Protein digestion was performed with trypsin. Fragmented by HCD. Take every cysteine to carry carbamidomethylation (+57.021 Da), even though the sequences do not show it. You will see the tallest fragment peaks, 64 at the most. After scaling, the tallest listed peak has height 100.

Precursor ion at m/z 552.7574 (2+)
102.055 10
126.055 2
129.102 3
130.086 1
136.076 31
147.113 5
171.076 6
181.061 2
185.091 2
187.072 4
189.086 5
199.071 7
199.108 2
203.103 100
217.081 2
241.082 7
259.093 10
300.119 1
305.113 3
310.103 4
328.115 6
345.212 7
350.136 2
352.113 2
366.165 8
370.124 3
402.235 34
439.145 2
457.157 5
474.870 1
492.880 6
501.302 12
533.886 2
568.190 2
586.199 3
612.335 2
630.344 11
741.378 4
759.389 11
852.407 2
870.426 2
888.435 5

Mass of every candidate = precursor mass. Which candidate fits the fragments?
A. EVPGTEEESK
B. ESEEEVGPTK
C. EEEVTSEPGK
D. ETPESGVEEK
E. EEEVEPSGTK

Choice B, ESEEEVGPTK.

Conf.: secure, 99%
Peak identities: 147.113 (y1), 345.212 (y3), 402.235 (y4), 501.302 (y5), 630.344 (y6), 759.389 (y7), 888.435 (y8), 217.081 (b2), 129.102 (y1-H2O), 130.086 (y1-NH3), 612.335 (y6-H2O), 741.378 (y7-H2O), 870.426 (y8-H2O), 199.071 (b2-H2O), 328.115 (b3-H2O), 457.157 (b4-H2O), 586.199 (b5-H2O), 102.055 (a1), 189.086 (a2)